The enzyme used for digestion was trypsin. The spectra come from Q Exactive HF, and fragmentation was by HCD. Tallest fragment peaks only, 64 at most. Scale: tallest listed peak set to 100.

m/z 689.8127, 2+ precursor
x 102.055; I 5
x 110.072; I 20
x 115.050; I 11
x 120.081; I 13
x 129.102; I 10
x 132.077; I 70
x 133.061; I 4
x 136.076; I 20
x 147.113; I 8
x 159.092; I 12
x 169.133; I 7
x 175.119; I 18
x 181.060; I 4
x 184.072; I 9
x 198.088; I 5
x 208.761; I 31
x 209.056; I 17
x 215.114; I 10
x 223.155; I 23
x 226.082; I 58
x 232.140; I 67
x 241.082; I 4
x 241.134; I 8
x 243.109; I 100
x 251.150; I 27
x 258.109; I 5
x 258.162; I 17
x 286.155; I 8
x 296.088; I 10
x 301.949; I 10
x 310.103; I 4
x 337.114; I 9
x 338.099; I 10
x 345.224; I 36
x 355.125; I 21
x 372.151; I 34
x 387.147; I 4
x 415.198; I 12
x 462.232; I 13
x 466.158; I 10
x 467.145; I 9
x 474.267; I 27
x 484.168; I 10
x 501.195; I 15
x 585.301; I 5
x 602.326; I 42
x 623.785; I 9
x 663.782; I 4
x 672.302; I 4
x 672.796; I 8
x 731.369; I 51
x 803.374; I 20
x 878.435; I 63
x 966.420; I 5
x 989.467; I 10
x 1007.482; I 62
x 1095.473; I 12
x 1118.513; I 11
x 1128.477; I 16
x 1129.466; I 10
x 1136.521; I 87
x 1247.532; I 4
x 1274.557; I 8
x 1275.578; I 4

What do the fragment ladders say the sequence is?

The neutral mass calculated from the precursor m/z 689.8127 and charge 2+ is 1377.611 Da.

Beginning at water plus a proton (19.018), read the y ions from the C-terminus:
y1 175.119: +156.101 = R
y2 232.140: +57.021 = G
y3 345.224: +113.084 = L/I
y4 474.267: +129.043 = E
y5 602.326: +128.059 = Q
y6 731.369: +129.043 = E
y7 878.435: +147.066 = F
y8 1007.482: +129.047 = E
y9 1136.521: +129.039 = E
Remaining mass between the last y ion and MH+: 242.10 = tentatively N + Q, order unknown

Series: b; read from: N-terminus; start: a proton (1.007):
b2 243.109: +242.102 = tentatively N + Q, order unknown
b3 372.151: +129.042 = E
b4 501.195: +129.044 = E

The steps fix <gap 242.102>EEFEQELGR, where a mass stands for residues that they leave open. L is written for L/I.

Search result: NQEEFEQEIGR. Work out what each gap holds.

NQ accounts for the 242.102 gap (calc. 242.102).
Peptide mass: 1377.616 Da (calculated).

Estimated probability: 99%
Marked peaks: y1 at 175.119; y2 at 232.140; y3 at 345.224; y4 at 474.267; y5 at 602.326; y6 at 731.369; y7 at 878.435; y8 at 1007.482; y9 at 1136.521; b2 at 243.109; b3 at 372.151; b4 at 501.195; y5-17 at 585.301; y8-18 at 989.467; y9-18 at 1118.513; y10-18(2+) at 623.785; b2-17 at 226.082; b3-17 at 355.125; b4-17 at 484.168; a2 at 215.114; internal-QE at 258.109; immonium E at 102.055; immonium F at 120.081